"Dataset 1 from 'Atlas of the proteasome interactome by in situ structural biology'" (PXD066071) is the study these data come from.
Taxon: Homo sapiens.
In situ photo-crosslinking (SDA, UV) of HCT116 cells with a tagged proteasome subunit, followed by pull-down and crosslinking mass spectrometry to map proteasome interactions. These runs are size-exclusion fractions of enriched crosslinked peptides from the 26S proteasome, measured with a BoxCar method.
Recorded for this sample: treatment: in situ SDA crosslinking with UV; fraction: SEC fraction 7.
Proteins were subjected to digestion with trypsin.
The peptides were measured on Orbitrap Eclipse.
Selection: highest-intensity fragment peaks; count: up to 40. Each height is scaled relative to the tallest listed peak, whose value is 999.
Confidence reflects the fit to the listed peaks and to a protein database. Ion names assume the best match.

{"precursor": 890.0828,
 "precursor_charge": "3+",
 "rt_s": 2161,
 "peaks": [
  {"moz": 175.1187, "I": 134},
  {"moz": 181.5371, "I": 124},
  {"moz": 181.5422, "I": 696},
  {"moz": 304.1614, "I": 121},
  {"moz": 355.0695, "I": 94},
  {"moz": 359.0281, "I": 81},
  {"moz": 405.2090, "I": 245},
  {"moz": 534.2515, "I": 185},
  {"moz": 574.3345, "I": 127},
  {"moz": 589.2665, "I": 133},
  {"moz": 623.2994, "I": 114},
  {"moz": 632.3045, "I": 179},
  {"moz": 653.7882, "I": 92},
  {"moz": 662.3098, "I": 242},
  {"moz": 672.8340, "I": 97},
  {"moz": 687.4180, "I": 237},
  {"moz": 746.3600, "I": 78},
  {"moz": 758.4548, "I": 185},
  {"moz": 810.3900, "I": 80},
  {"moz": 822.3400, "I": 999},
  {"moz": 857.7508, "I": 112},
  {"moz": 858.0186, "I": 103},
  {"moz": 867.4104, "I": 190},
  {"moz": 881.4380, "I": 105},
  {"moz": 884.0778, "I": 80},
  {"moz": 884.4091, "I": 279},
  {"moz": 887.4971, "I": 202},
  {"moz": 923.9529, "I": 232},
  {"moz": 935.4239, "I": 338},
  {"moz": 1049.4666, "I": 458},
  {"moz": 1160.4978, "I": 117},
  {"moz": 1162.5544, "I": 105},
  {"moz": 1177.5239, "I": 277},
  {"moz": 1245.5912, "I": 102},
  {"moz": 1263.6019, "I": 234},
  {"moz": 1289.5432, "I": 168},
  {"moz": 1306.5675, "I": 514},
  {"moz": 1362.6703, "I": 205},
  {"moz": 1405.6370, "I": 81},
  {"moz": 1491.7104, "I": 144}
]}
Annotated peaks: y1 +R (175.1187) | y2 +E (304.1614) | y3 +T (405.2090) | y4 +E (534.2515) | y5 +Q (662.3098) | y6 +C[Carbamidomethyl] (822.3400) | y7 +I (935.4239) | y8 +N (1049.4666) | y9 +Q (1177.5239) | y9^2+ (589.2665) | y10 +E (1306.5675) | y10^2+ (653.7882) | y11 +V (1405.6370) | b5 (574.3345) | b6 +L (687.4180) | b7 +A (758.4548) | b8 +E (887.4971) | b10 +C[Carbamidomethyl]D (1162.5544) | b11 +T (1263.6019) | b11^2+ (632.3045) | b12 +V (1362.6703) | b13 +E (1491.7104) | b13^2+ (746.3600) | b14^2+ +Q (810.3900) | b15^2+ +N (867.4104) | b16^2+ +I (923.9529) | y9-NH3 (1160.4978) | y10-NH3 (1289.5432) | b11-H2O (1245.5912) | b11-H2O^2+ (623.2994) | b12-H2O^2+ (672.8340) | precursor-H2O^3+ (884.0778) | precursor-NH3^3+ (884.4091)
Putative peptide: KVQAFLAEC[Carbamidomethyl]DTVEQNIC[Carbamidomethyl]QETER [high, 99%]
Modified residues: carbamidomethylation on C9 and carbamidomethylation on C17
Chemical formula: C110H178N32O41S2
Error: -0.1 ppm
Bonds covered: 16 of 21
Protein match: BAG family molecular chaperone regulator 1 (BAG1, Q99933)
Neutral mass: 2667.227 Da